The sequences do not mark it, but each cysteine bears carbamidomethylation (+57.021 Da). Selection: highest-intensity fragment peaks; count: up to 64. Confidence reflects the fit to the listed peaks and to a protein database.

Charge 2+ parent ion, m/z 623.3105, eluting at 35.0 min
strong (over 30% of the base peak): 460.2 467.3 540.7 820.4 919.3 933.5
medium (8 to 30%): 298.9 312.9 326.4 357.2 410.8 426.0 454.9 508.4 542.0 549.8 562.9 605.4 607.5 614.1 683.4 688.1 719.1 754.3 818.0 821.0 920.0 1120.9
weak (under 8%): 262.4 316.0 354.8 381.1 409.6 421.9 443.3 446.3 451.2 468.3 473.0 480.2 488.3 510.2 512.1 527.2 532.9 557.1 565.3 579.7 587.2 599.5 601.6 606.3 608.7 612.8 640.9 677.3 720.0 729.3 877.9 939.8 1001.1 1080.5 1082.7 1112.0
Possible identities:
#1 YYVHRVDFF - near certain
PTMs: none; Formula: C62H80N14O14; Calculated monoisotopic mass: 1244.5978 Da; Share of listed intensity explained: 62%; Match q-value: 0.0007; Protein: Galactose mutarotase-like enzyme (C8U37_10823, A0A2T5IKV4); Residues: 282-290; Precursor neutral mass: 1244.606 Da; Residues the ladder does not order: none
Peak assignments: 820.4: y6 | 540.7: b8(2+) | 460.2: y7(2+) | 467.3: b7(2+) | 933.5: b7 | 919.3: y7 | 614.1: prec-H2O(2+) | 298.9: a2 | 410.8: y6(2+) | 818.0: b6 | 719.1: b5 | 542.0: y8(2+) | 426.0: b3 | 562.9: b4 | 312.9: y2 | 720.0: b5 13C | 1080.5: b8 | 527.2: y4

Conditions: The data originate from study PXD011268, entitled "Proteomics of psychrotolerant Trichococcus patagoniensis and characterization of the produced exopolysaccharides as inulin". This sample is of Trichococcus patagoniensis origin. Sample details: strain: DSM 18806T; material: cells; treatment: growth at 0 °C; extract: French press lysate, in-gel tryptic digest; fraction: gel slice d. The digestion used trypsin. Recorded with CID fragmentation (instrument: LTQ Orbitrap). Fragments were measured at unit resolution, so match them within 0.5 m/z.